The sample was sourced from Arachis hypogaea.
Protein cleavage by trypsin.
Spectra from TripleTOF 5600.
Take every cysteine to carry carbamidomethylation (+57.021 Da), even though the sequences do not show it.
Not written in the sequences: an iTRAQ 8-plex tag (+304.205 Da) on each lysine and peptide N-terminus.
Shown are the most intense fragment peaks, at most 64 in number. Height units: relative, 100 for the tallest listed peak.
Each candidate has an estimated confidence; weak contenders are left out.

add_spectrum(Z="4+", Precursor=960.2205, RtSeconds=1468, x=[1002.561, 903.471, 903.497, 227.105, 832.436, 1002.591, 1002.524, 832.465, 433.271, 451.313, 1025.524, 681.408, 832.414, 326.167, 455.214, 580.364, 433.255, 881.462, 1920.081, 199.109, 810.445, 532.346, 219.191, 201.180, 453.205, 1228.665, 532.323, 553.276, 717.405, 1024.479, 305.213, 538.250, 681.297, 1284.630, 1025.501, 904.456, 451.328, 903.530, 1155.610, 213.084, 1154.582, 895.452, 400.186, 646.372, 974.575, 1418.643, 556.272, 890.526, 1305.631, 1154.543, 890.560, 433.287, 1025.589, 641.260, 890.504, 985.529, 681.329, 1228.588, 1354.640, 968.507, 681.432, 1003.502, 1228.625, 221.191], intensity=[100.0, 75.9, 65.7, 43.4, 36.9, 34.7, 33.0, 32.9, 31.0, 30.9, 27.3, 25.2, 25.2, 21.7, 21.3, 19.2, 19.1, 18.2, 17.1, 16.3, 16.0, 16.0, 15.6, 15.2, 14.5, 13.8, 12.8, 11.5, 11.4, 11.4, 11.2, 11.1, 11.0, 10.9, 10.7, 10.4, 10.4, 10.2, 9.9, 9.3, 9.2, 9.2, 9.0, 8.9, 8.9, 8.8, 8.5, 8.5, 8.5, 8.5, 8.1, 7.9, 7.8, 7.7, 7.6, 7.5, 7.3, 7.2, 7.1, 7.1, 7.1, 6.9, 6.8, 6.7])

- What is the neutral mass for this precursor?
  With 1.00728 as the proton mass, (m/z − 1.00728) × 4 = 3836.853 Da.

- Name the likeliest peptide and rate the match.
  QVNADAVPEPEVETLEETNNAEEGSAETEK - very strong

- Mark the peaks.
  305.213: cleaved tag | 326.167: int(VPE) | 433.271: b1 | 451.313: y1 | 455.214: int(EPEV) | 532.346: b2 | 580.364: y2 | 646.372: b3 | 681.408: y3 | 717.405: b4 | 810.445: y4 | 832.436: b5 | 903.471: b6 | 968.507: y6 | 985.529: b7-NH3 | 1002.561: b7 | 1025.524: y7 | 1154.582: y8 | 1228.665: b9 | 1305.631: y21²⁺ | 1354.640: y10 | 1418.643: y23²⁺

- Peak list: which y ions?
  y1, y2, y3, y4, y6, y7, y8, y10, y21 and y23.

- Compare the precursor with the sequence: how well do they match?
  Against the calculated m/z of 960.2207, the error is -0.2 ppm.

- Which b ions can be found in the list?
  b1, b2, b3, b4, b5, b6, b7 and b9.

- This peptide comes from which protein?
  Uncharacterized protein (Ahy_A09g045038, A0A445BLD8), residues 410 to 439 (shared; other genes: 2).